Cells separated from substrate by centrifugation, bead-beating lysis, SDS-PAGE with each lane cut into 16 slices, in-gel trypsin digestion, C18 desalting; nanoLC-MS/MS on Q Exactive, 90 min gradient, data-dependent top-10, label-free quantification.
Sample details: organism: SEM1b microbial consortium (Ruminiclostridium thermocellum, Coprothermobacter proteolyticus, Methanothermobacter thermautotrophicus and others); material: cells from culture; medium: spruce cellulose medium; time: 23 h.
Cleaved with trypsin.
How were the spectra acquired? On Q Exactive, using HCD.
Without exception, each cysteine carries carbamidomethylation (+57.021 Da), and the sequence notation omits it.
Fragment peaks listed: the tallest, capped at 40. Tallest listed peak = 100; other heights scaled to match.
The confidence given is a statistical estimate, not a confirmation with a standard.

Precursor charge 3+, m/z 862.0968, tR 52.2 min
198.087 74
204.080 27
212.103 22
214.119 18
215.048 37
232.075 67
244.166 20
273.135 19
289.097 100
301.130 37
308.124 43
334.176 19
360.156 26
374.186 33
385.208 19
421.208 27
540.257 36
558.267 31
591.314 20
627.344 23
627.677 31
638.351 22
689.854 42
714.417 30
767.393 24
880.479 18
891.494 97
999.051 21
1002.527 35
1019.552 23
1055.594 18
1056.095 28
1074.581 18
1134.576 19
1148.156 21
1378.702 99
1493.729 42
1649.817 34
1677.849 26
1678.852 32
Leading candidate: ACGISGYLLGVN(+0.98)PFDQPGVEAYKK
Estimated confidence: 0.90
Other contenders: n/a
Intensity explained: 54%
Bonds covered: 9 of 23
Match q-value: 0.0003
Order not shown by the fragments: A1-C2, I4-L9, G10-V11, P13-F14, P17-V19, E20-K24
Matched peaks: 638.35 (y5); 891.49 (y8); 1019.55 (y9); 1134.58 (y10); 1378.70 (y12); 689.85 (y12 2+); 1493.73 (y13); 1649.82 (y15); 232.08 (b2); 289.10 (b3); 1002.53 (y9-NH3); 204.08 (a2); 308.12 (internal SGY); 334.18 (internal GYL); 360.16 (internal N(+0.98)PF); 385.21 (internal LGVN(+0.98)); 421.21 (internal ISGY)